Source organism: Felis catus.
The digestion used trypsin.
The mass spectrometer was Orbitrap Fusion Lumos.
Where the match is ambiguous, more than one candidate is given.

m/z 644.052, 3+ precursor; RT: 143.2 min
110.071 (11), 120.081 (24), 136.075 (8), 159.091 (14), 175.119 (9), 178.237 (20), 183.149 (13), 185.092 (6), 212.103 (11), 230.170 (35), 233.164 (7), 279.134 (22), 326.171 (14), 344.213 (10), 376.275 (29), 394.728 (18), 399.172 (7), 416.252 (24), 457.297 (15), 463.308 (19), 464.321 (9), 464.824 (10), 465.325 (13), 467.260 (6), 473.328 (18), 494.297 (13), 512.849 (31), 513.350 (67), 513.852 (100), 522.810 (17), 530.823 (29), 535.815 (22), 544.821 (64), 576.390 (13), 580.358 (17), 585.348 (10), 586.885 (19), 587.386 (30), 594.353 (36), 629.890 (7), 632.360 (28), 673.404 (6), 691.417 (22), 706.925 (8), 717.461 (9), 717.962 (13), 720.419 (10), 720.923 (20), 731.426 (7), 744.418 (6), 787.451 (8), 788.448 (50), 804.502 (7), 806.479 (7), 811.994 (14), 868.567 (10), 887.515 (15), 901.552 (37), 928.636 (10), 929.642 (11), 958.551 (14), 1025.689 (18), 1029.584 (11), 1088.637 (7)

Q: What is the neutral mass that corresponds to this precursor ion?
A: 1929.134 Da, i.e. (m/z − 1.00728) × 3.

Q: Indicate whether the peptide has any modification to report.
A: Yep: a TMT 6/10/11-plex tag on the N-terminus and a TMT 6/10/11-plex tag on K15.

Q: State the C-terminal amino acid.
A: Lysine, i.e. K.

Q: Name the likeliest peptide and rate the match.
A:
1) (tmt)-SPFAVGVAAPLDLSK(tmt) (0.99)

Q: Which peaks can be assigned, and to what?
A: immonium F 120.081, cleaved tag 230.170, PLD internal 326.171, y1 376.275, y2 463.308, y3 576.390, b4 632.360, y4-H2O 673.404, y4 691.417, b5 731.426, b6 788.448, y5 804.502, b7 887.515, y6 901.552, b8 958.551, b9 1029.584

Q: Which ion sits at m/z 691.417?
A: The ion y4 gives the peak at m/z 691.417; it corresponds to the last 4 residues (DLSK), charge 1+.